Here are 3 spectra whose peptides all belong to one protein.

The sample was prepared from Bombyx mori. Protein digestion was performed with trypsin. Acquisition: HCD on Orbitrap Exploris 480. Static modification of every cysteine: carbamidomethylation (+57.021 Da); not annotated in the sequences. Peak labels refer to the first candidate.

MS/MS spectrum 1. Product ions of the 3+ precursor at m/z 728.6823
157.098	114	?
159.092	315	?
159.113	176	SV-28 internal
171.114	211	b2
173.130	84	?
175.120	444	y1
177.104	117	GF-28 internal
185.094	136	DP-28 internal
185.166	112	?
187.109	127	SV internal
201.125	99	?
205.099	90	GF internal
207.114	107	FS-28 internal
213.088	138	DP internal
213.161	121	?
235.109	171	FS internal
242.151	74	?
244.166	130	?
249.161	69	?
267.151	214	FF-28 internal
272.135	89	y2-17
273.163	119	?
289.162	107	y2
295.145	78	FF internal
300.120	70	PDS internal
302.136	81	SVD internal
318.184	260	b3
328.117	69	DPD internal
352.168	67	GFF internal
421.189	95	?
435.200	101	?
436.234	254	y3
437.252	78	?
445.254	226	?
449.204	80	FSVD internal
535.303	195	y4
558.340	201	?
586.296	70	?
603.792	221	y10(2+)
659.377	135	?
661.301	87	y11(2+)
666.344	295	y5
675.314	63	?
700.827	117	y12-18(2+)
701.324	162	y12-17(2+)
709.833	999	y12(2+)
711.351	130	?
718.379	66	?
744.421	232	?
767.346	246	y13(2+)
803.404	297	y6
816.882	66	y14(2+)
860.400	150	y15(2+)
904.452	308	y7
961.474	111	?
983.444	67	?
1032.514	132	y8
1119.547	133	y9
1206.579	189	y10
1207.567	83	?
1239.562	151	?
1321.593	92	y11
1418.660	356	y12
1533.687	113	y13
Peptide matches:
1. IGFFSVDPDSSQTHMVFNR	secure, 99%

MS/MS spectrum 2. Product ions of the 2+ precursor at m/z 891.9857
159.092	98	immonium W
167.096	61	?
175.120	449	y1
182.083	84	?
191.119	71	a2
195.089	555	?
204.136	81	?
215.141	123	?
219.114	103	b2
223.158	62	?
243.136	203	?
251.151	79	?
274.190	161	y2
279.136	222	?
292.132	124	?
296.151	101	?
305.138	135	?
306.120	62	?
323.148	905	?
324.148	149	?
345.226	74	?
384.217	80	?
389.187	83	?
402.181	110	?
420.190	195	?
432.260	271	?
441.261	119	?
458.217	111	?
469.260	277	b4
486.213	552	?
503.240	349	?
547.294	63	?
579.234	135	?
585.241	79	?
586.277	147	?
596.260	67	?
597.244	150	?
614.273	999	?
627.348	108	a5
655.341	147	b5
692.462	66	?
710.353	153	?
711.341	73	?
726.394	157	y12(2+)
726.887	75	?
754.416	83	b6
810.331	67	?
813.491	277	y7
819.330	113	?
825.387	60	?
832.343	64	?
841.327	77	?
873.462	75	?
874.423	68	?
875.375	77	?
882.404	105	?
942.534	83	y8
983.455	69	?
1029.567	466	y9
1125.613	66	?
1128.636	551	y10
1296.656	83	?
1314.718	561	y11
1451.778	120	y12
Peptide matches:
1. AFIHWVSEPISIEVR	secure, 99%

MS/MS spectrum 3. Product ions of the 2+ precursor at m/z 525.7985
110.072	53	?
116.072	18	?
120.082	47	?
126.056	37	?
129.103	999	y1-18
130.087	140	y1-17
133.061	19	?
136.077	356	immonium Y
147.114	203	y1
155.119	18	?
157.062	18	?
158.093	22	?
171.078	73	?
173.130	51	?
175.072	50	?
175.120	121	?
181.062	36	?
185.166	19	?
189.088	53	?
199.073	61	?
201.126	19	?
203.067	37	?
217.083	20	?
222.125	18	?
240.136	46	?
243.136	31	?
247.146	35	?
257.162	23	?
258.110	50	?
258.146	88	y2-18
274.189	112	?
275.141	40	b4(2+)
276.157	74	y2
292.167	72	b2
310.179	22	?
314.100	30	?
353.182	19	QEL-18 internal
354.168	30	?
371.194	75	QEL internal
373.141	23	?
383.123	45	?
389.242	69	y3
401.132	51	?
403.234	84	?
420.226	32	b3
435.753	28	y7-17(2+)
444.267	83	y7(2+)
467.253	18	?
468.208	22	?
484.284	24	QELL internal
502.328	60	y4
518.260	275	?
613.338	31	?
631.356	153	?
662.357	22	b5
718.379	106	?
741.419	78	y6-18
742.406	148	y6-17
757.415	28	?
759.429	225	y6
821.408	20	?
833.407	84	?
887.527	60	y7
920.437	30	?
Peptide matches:
1. YKQELLEK	secure, 99%
Probable second peptide in the scan: ESDSIDEVR/2 at m/z 525.24, with y1 175.120; b2 217.083; y2 274.189; y3 403.234; y4 518.260; y6 718.379; y7 833.407; y8 920.437

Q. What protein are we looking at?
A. Probable glutamine--tRNA ligase (A0A8R2R210).

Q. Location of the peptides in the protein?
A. YKQELLEK (133-140), AFIHWVSEPISIEVR (683-697), IGFFSVDPDSSQTHMVFNR (752-770).

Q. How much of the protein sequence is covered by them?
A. Covered: 42 of 780 residues = 5%.